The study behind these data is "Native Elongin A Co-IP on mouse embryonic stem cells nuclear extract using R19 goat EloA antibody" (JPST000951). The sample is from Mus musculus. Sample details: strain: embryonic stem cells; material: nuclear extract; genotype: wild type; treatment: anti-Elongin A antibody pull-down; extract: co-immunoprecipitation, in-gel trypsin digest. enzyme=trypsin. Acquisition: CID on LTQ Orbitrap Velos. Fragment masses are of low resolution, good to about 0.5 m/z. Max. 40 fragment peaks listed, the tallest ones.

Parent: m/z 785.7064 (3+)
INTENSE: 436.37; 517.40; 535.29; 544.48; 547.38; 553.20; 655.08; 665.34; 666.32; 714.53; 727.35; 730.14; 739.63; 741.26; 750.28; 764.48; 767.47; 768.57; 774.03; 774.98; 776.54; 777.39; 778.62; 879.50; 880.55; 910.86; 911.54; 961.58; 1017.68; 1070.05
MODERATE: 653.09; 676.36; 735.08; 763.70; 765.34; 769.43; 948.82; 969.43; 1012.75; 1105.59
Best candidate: KAM[+15.9949]LSGPGQFAENETNEVNFR (likely, 75%) or KAMLSGP[+15.9949]GQFAENETNEVNFR (long shot, 25%)
Protein's organism: Mus musculus; Precursor neutral mass: 2354.097 Da
Fragment assignments under the best match: {"436.37": "y3", "535.29": "y4", "778.62": "y6", "879.50": "y7", "735.08": "y12²⁺", "948.82": "y17²⁺", "547.38": "b5", "553.20": "b11²⁺", "910.86": "b17²⁺", "1017.68": "b19²⁺", "653.09": "y11-H2O²⁺", "517.40": "b10²⁺ or y4-H2O", "1105.59": "y9-NH3 or y20-NH3²⁺"}